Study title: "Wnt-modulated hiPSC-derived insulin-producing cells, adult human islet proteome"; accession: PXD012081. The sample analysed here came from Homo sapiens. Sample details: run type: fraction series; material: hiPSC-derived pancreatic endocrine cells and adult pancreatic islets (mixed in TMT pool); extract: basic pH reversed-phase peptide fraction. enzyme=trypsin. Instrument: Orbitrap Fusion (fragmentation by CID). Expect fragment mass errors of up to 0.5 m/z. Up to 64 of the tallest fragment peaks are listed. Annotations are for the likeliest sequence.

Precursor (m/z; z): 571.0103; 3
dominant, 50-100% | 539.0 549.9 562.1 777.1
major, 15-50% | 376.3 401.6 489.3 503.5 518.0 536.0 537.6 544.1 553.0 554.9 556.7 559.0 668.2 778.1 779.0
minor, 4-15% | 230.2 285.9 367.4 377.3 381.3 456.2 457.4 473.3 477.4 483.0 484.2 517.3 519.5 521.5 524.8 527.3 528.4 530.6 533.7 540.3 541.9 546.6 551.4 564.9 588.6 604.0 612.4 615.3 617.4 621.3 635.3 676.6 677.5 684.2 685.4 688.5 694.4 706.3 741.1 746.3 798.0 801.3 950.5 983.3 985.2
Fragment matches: {"376.3": "y1", "377.3": "y1 13C", "381.3": "b3²⁺", "503.5": "b5²⁺", "536.0": "y2", "539.0": "b6²⁺", "588.6": "b7²⁺", "617.4": "y3-H2O", "635.3": "y3", "668.2": "b8²⁺", "706.3": "y4", "950.5": "y6"}
Assignment: [TMT6plex]-SK[TMT6plex]SPFAVC[Carbamidomethyl]K[TMT6plex]
Conf.: fairly confident, 95%
Mods: a TMT 6/10/11-plex tag on the N-terminus, a TMT 6/10/11-plex tag on K2, carbamidomethylation on C8 and a TMT 6/10/11-plex tag on K9
Elemental formula: C69[13C]12H134N15[15N]3O19S
Explained intensity: 26%
Backbone bonds with an ion: 5 of 8
Neutral mass: 1710.009 Da